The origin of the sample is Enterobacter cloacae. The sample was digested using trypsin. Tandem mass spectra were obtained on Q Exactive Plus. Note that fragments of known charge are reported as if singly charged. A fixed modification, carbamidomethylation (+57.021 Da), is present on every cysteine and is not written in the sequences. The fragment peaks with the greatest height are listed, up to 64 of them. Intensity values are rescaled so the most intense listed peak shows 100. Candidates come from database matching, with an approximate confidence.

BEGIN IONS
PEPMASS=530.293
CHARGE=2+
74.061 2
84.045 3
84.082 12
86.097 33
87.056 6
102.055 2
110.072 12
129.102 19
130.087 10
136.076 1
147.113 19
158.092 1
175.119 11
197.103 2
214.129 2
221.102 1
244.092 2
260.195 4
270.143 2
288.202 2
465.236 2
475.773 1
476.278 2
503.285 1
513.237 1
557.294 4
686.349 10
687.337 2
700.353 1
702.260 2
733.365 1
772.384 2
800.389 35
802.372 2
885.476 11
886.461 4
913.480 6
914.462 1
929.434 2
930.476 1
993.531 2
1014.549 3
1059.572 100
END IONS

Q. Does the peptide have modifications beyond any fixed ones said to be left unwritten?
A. Nope.

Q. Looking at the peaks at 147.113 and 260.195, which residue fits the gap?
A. The distance between the peaks is 113.082, which fits the residue mass of leucine or isoleucine (L/I), 113.084.

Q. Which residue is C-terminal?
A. Lysine (K)

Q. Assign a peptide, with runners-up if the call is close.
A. GRLTEENIK (99%)

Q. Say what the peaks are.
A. 74.061 (imm T); 84.045 (imm E-H2O); 84.082 (imm K-NH3); 86.097 (imm L/I); 87.056 (imm N); 102.055 (imm E); 129.102 (y1-H2O); 130.087 (y1-NH3); 147.113 (y1); 197.103 (b2-NH3); 214.129 (b2); 260.195 (y2); 503.285 (y4); 557.294 (b5); 686.349 (b6); 733.365 (y6); 800.389 (b7); 885.476 (a8); 913.480 (b8); 1059.572 (prec)